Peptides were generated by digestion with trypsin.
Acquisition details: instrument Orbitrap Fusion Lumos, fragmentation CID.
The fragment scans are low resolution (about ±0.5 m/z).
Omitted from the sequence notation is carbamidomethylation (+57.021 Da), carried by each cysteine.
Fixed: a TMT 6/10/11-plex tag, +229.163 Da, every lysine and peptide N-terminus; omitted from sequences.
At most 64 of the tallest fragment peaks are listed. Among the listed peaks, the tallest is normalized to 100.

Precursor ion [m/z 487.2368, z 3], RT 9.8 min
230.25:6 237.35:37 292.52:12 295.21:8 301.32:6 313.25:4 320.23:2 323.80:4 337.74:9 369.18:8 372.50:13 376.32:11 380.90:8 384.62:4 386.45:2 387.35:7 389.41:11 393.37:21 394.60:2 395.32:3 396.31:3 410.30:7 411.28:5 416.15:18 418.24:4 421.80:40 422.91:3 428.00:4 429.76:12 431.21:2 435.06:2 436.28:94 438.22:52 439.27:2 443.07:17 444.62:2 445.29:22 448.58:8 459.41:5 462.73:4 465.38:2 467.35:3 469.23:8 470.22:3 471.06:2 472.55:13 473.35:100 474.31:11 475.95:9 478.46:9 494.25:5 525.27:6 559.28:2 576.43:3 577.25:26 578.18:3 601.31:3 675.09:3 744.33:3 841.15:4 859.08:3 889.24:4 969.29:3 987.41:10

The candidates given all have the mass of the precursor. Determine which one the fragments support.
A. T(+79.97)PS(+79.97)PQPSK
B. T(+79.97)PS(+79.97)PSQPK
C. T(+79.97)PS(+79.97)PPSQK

B

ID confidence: 0.99
Ions assigned: y(1) = 376.32 | y(2) = 473.35 | y(2)^2 = 237.35 | y(3) = 601.31 | y(5)^2 = 393.37 | y(7)^2 = 525.27 | b(6) = 987.41 | y(6)-H3PO4^2 = 428.00 | b(2)-H3PO4 = 410.30 | b(3)-H3PO4 = 577.25 | b(4)-H3PO4^2 = 337.74 | b(6)-H3PO4^2 = 445.29 | y(2) M+1 = 474.31 | b(3)-H3PO4 M+1 = 578.18